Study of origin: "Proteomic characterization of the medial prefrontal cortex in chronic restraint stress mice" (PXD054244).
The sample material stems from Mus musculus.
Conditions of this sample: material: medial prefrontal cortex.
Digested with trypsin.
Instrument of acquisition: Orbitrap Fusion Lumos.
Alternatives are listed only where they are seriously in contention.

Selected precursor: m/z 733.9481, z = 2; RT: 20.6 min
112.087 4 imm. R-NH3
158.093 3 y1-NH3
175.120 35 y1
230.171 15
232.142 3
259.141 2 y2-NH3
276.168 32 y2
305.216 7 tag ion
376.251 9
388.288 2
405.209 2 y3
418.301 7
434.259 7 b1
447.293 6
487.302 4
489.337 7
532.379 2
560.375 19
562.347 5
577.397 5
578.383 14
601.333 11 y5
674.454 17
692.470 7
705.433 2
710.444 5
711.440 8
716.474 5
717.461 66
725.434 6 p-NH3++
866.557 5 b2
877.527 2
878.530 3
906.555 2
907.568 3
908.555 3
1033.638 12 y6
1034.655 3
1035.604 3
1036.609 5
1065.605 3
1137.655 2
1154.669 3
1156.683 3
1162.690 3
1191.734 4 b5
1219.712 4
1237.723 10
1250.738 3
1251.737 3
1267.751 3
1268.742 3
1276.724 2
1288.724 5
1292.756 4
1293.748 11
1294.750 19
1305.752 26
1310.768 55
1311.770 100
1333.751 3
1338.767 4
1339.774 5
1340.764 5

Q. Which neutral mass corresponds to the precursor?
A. The calculation (m/z − 1.00728) × 2 returns 1465.882 Da.

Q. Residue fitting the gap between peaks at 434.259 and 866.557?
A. Observed difference: 432.298. Matching residue: lysine (K) with a TMTpro tag. Residue mass: 432.302.

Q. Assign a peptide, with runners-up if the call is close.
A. (+304.21)-EK(+304.21)PVETR (98%)

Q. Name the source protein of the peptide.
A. Tropomodulin-2 (Tmod2, Q9JKK7), residues 102 to 108.